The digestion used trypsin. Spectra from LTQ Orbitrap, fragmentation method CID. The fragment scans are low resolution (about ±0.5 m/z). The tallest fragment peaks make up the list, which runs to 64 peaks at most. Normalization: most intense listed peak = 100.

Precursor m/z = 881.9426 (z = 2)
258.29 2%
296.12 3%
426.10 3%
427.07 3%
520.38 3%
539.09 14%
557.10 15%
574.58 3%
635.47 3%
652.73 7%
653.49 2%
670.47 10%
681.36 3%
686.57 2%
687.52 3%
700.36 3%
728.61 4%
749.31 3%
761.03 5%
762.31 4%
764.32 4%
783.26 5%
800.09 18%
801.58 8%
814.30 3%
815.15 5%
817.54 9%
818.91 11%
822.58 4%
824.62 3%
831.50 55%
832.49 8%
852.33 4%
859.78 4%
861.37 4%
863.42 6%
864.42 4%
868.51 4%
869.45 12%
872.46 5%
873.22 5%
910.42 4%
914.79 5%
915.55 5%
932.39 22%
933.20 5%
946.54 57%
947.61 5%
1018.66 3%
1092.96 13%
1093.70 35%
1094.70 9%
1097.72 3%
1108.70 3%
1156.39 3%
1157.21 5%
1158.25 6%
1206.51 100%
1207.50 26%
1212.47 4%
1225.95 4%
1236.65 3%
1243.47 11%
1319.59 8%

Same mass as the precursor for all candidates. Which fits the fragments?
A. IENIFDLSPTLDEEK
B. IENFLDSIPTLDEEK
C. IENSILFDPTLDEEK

C
Count of matched b and y ions: 5 for A, 6 for B and 12 for C.

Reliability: almost certain, 99%
Assignments: 258.29 (y2-H2O), 426.10 (b4-H2O), 427.07 (b4-NH3), 520.38 (y4), 539.09 (b5-H2O or y9-NH3^2), 557.10 (b5), 670.47 (b6), 761.03 (y13^2), 814.30 (y7-NH3), 817.54 (b7), 831.50 (y7), 832.49 (y7+i), 915.55 (b8-NH3), 932.39 (b8), 933.20 (b8+i), 946.54 (y8), 947.61 (y8+i), 1093.70 (y9), 1094.70 (y9+i), 1206.51 (y10), 1207.50 (y10+i), 1243.47 (b11), 1319.59 (y11)